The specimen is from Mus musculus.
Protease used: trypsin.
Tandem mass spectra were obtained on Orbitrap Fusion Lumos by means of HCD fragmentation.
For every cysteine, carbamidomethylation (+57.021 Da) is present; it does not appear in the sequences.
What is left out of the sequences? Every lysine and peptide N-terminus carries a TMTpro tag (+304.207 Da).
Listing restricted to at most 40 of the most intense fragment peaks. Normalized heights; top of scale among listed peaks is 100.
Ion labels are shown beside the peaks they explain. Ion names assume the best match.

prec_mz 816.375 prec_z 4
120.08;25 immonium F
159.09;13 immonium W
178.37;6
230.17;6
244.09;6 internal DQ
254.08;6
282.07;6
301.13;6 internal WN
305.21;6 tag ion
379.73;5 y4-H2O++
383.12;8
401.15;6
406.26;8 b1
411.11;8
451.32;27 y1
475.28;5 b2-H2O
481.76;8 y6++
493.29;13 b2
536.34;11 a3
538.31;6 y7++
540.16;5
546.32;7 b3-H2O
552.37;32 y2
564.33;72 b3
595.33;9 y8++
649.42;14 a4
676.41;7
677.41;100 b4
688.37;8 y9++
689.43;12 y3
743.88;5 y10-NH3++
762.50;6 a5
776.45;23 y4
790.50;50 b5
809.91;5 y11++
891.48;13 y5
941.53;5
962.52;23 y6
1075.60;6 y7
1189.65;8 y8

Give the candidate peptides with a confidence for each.
TSALLFS(ph)S(ph)DEEDQWNIADSHTK
How sure: 0.99

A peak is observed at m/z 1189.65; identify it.
m/z 1189.65 corresponds to y8, i.e. the last 8 residues (NIADSHTK), charge 1+.

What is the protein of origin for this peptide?
WASH complex subunit 2 (Washc2, Q6PGL7), residues 607 to 628.

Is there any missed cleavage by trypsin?
Zero missed sites.